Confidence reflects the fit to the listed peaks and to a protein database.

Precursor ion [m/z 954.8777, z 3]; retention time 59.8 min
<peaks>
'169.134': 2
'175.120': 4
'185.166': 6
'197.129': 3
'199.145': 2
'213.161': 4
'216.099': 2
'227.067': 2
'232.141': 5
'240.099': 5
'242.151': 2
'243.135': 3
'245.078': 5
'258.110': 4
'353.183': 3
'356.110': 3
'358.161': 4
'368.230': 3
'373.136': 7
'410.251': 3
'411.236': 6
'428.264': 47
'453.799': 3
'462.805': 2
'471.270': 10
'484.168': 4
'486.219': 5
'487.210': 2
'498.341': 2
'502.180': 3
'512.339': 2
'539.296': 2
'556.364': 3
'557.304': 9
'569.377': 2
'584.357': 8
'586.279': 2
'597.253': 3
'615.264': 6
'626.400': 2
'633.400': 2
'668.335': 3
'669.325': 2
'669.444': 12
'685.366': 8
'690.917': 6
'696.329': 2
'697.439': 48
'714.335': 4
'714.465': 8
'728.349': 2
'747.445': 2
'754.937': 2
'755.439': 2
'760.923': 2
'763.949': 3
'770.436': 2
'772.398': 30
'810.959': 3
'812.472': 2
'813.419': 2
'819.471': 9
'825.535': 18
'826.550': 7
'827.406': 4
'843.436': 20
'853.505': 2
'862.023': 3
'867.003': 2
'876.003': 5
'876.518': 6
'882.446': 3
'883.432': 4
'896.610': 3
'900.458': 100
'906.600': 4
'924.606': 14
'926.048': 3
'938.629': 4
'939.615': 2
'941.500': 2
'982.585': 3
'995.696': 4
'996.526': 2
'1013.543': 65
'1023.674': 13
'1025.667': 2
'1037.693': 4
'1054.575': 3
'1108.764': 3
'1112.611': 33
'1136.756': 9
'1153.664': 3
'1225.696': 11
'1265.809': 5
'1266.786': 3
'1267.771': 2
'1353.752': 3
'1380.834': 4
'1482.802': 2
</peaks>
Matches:
* AGSVRLIKVVIEDEQLVLGASQEPVGR: very high
Modifications: none | Chemical formula: C125H216N36O40 | Calculated mass: 2861.5975 Da | Error: +4.8 ppm | Source protein: Twinfilin-2 (TWF2, Q6IBS0) | Precursor neutral mass: 2861.611 Da | Order taken from the database: A1-S3, V4-R5, P24-V25
Marked peaks:
y1	175.120
y2	232.141
y4	428.264
y5	557.304
y6	685.366
y7	772.398
y8	843.436
y9	900.458
y10	1013.543
y11	1112.611
y12	1225.696
y13	1353.752
y14	1482.802
b3	216.099
b5	471.270
b6	584.357
b7	697.439
b8	825.535
b9	924.606
b9++	462.805
b10	1023.674
b10++	512.339
b11	1136.756
b12	1265.809
b12++	633.400
b13	1380.834
b13++	690.917
b14++	755.439
b15++	819.471
b16++	876.003
b22++	1153.664
y4-H2O	410.251
y4-NH3	411.236
y5-H2O	539.296
y6-NH3	668.335
y9-H2O	882.446
y9-NH3	883.432
b9-H2O	906.600
b9-H2O++	453.799
b15-NH3++	810.959
b16-H2O++	867.003
a7	669.444
a9	896.610
a11	1108.764
internal-PV-CO	169.134
internal-VI-CO	185.166
internal-PV	197.129
internal-VV	199.145
internal-VI	213.161
internal-ED-H2O	227.067
internal-EQ-H2O	240.099
internal-QL	242.151
internal-IE	243.135
internal-ED	245.078
internal-EQ	258.110
internal-IED	358.161
internal-DEQ	373.136
internal-DEQL	486.219
internal-EDEQ	502.180

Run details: The sample originates from Homo sapiens. Digestion enzyme: trypsin. Ion dissociation was performed by HCD.